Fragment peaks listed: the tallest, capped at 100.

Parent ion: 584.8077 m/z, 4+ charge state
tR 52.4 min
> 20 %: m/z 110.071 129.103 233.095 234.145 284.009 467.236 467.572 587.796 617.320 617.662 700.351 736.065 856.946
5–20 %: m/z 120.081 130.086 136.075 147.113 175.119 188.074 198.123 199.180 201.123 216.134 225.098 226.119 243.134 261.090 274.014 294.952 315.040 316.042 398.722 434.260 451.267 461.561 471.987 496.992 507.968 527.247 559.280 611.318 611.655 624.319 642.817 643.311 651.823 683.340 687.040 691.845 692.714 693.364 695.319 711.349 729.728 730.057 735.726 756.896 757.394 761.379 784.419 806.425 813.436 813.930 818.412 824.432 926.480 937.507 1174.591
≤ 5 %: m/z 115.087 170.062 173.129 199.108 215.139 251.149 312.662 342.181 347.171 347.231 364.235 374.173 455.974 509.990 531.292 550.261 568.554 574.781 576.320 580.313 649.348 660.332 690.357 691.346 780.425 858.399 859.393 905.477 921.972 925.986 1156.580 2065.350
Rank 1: MELLHSLLPQGPDRWESLSK
Match confidence: 99%
Modified residues: none
Calculated mass: 2335.1995 Da
Precursor mass error: +1.0 ppm
Matched intensity: 63%
Bond coverage: 16 of 19
Protein's organism: Homo sapiens
Peaks accounted for: 110.071 [immonium H] | 129.103 [y1-H2O] | 130.086 [y1-NH3] | 147.113 [y1] | 173.129 [SL-CO internal] | 198.123 [PQ-CO internal] | 201.123 [SL internal] | 215.139 [EL-CO internal] | 216.134 [y2-H2O] | 225.098 [HS internal] | 226.119 [PQ internal] | 233.095 [a2] | 234.145 [y2] | 243.134 [EL internal] | 251.149 [LH internal] | 261.090 [b2] | 312.662 [b5++] | 347.171 [b6-H2O++] | 347.231 [y3] | 364.235 [LLH internal] | 374.173 [b3] | 434.260 [y4] | 451.267 [LLHS internal] | 467.236 [y12+++] | 467.572 [y12+++ 13C] | 559.280 [y9++] | 587.796 [y10++] | 617.320 [y16+++] | 624.319 [b5] | 642.817 [y11-H2O++] | 643.311 [y11-NH3++] | 651.823 [y11++] | 691.346 [y12-H2O++] | 691.845 [y12-NH3++] | 692.714 [y18+++] | 700.351 [y12++] | 711.349 [b6] | 735.726 [y19+++] | 736.065 [y19+++ 13C] | 756.896 [y13++] | 757.394 [y13++ 13C] | 806.425 [b7-H2O] | 813.436 [y14++] | 813.930 [y14++ 13C] | 824.432 [b7] | 856.946 [y15++] | 905.477 [y7] | 937.507 [b8] | 1156.580 [y10-H2O] | 1174.591 [y10]

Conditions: The sample was obtained from Homo sapiens. The peptides come from proteins digested with trypsin. The peptide ions were fragmented by HCD.